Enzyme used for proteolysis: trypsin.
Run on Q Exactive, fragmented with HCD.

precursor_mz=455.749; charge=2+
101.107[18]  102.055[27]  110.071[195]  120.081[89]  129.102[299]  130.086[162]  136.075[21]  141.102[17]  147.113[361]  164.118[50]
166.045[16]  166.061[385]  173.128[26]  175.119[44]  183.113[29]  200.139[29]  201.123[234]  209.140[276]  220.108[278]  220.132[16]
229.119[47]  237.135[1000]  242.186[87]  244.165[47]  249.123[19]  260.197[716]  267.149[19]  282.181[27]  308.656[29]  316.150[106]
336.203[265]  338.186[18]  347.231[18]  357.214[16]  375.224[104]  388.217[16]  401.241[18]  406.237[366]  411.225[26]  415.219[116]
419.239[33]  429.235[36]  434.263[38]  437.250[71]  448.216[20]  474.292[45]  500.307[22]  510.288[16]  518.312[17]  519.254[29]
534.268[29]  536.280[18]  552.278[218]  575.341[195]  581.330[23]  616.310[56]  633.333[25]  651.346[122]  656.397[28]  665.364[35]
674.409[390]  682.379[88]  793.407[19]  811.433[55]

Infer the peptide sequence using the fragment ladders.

The 2+ precursor ion, m/z 455.749, has neutral mass 909.483 Da.

y series (read from the C-terminus; start 19.018, water plus a proton):
y1 147.113: +128.095 = K
y2 260.197: +113.084 = L/I
y3 347.231: +87.034 = S
y4 434.263: +87.032 = S
y5 581.330: +147.067 = F
y6 682.379: +101.049 = T
From the final y ion to the full peptide (MH+): 228.11 = a gap that fits D + L/I, or E + V, or M + P (order open)

Reading, N- to C-terminus: <228.11>TFSSLK (unresolved stretches are given as masses). L stands for leucine or isoleucine, which have the same mass.

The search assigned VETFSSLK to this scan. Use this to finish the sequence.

The gap of 228.11 is VE, calculated 228.111.
Whole peptide: calculated 909.481 Da, measured 909.483.

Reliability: 99%
What each peak is:
147.113	y1
260.197	y2
347.231	y3
434.263	y4
581.330	y5
682.379	y6
229.119	b2
129.102	y1-18
130.086	y1-17
242.186	y2-18
793.407	y7-18
201.123	a2
101.107	K immonium
102.055	E immonium
120.081	F immonium
Probably mixed in: VHVTVDLK/2 at m/z 455.77, with b2 237.135, b3 336.203, y3 375.224, b4 437.250, y4 474.292, y5 575.341, b6 651.346, y6 674.409